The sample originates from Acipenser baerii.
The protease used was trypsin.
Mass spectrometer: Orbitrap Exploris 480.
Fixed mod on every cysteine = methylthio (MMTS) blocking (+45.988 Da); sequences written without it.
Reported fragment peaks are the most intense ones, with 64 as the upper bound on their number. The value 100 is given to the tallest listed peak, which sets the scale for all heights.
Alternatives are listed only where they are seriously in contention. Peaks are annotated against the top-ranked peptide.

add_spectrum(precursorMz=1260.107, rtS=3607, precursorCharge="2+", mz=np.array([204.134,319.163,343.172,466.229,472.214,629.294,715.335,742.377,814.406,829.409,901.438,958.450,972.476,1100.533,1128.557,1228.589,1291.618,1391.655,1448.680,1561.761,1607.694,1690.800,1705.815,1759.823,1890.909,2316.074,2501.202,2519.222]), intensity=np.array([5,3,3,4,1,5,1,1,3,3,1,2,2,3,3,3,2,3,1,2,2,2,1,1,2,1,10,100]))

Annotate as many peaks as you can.
204.134 [y2 +GK], 319.163 [y3 +D], 466.229 [y4 +F], 629.294 [y5 +Y], 742.377 [y6 +L], 829.409 [y7 +S], 958.450 [y8 +E], 1128.557 [y10 +GL], 1291.618 [y11 +Y], 1705.815 [y15], 343.172 [b3 +RAD], 472.214 [b4 +E], 715.335 [b7 +GVS], 814.406 [b8 +V], 901.438 [b9 +S], 972.476 [b10 +A], 1100.533 [b11 +Q], 1228.589 [b12 +Q], 1391.655 [b13 +Y], 1448.680 [b14 +G], 1561.761 [b15 +L], 1690.800 [b16 +E], 1890.909 [b18 +SL], 2316.074 [b21 +YFD], 1759.823 [b17-H2O]

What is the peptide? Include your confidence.
RADEGVSVSAQQYGLESLYFDGK (99%)

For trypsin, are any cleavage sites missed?
Yes, 1; the enzyme did not cut after R1.

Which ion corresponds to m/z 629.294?
That's y5 at m/z 629.294, in other words the last 5 residues (YFDGK), charge 1+.

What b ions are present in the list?
b3, b4, b7, b8, b9, b10, b11, b12, b13, b14, b15, b16, b18 and b21.